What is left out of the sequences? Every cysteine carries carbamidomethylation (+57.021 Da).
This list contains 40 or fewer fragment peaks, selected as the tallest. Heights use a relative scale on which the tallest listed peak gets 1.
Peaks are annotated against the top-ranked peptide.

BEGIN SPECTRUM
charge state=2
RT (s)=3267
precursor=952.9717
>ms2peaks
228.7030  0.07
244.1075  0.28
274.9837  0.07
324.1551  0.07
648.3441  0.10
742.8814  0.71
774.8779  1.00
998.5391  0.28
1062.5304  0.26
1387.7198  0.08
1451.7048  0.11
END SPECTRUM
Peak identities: y6 648.3441, y10 1062.5304, y13 +PEY 1451.7048, y14++ +P 774.8779, b2 +WG 244.1075, y10-CH4SO 998.5391, y14-CH4SO++ 742.8814, internal-PPE 324.1551
Interpretation: WGLPPEYPM[+15.9949]VAPAYAAR (strong)
Elemental formula: C90H129N21O23S | Theoretical neutral mass: 1903.9291 Da | Precursor mass error: -0.1 ppm | Intensity explained: 92% | Bonds covered: 5 of 16 | Protein: ROS/MUCR transcriptional regulator (CCNA_01418, A0A0H3C7B0) | Species: Caulobacter vibrioides | Measured neutral mass: 1903.929 Da

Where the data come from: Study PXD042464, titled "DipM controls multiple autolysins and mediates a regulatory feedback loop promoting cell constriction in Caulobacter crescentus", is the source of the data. Organism: Caulobacter vibrioides. Conditions of this sample: strain: NA1000 derivative; material: cells; extract: anti-FLAG co-immunoprecipitation after formaldehyde crosslinking. Peptides were produced with trypsin as the protease. The spectra come from Q Exactive Plus, and fragmentation was by HCD.